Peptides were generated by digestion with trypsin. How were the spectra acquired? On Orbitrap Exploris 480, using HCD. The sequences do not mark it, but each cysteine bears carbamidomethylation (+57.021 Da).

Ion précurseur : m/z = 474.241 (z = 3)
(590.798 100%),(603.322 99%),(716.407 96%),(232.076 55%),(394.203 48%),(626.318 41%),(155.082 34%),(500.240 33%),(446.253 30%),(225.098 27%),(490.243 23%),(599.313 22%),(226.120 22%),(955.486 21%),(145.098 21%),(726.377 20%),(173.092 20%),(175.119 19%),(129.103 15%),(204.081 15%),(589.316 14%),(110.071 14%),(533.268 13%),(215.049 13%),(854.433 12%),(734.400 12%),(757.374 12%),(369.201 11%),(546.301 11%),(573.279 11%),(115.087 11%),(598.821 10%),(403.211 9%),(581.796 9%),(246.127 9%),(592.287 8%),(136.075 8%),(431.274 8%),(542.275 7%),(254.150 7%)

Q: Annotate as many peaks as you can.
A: y1 +R 175.12, y3 +GH 369.20, y4 +M 500.24, y5 +V 599.31, y7 +SA 757.37, y11^2 598.82, b2 +SH 225.10, imm. H 110.07

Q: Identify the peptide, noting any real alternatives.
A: SHPLTQSAVMGHR
Match probability: 0.99
Could also be: none close

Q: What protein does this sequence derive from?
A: Cytochrome b-245 chaperone 1 (CYBC1, Q9BQA9), residues 135 to 147.